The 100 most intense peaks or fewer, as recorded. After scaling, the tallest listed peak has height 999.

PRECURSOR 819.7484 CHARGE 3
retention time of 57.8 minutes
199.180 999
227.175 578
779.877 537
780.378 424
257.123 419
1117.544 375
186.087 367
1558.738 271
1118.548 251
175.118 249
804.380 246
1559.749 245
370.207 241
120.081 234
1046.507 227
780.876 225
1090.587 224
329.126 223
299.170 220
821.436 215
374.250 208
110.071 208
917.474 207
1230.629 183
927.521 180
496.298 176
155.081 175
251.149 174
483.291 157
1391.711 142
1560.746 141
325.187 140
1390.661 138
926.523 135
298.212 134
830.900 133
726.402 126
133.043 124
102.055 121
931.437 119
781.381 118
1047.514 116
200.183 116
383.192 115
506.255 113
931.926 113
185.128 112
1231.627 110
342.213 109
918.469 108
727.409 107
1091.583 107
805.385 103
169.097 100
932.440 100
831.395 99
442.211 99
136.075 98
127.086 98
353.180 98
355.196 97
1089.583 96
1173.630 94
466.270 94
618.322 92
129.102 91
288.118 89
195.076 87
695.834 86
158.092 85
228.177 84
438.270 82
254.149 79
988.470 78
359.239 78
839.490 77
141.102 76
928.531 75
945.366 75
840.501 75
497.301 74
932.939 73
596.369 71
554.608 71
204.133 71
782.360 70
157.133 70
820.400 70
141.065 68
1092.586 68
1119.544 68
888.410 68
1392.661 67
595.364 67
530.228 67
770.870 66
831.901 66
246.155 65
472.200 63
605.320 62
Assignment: IIANALSSEPAC[Carbamidomethyl]LAEIE[Carbamidomethyl]EDKAR (probable); alternatively IIANALSSEPAC[Carbamidomethyl]LAEIEE[Carbamidomethyl]DKAR (outside chance)
The doubt is over which residue is modified.
Chemical formula: C103H173N29O38S
Theoretical neutral mass: 2456.2217 Da
Mass error: +0.7 ppm
Explained intensity: 62%
Protein's organism: Homo sapiens
Observed mass: 2456.223 Da
Residues whose order the peaks leave open: N4-A5, S7-E9, P10-A11, E18-D19
Explained peaks for the leading candidate:
102.055  imm E
133.043  imm C(cam)
141.102  internal-PA-CO
157.133  internal-IA-CO
158.092  y1-NH3
169.097  internal-PA
175.118  y1
185.128  internal-IA
186.087  internal-AN
199.180  a2
200.183  a2 iso1
227.175  b2
228.177  b2 iso1
246.155  y2
257.123  internal-ANA
298.212  b3
299.170  internal-IAN
329.126  internal-PAC[Carbamidomethyl]
370.207  internal-IANA
374.250  y3
442.211  internal-PAC[Carbamidomethyl]L
466.270  b5-NH3
483.291  b5
596.369  b6
618.322  y5
695.834  y11(2+)
770.870  y13-H2O(2+)
779.877  y13(2+)
780.378  y13(2+) iso1
780.876  y13(2+) iso2
781.381  y13(2+) iso3
804.380  y6
805.385  y6 iso1
917.474  y7
931.437  y16(2+)
1046.507  y8
1047.514  y8 iso1
1117.544  y9
1118.548  y9 iso1
1119.544  y9 iso2
1230.629  y10
1231.627  y10 iso1
1390.661  y11
1558.738  y13
1559.749  y13 iso1
1560.746  y13 iso2

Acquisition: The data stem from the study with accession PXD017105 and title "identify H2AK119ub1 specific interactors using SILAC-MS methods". The specimen is from Homo sapiens. Experimental condition: strain: HEK293T; material: nuclear extract pull-down; extract: mononucleosome pull-down, in-gel digest; bait: H2AK119ub1 mononucleosome and unmodified H2A mononucleosome mixed. Enzyme used for proteolysis: trypsin. Mass spectrometer Q Exactive, fragmentation HCD.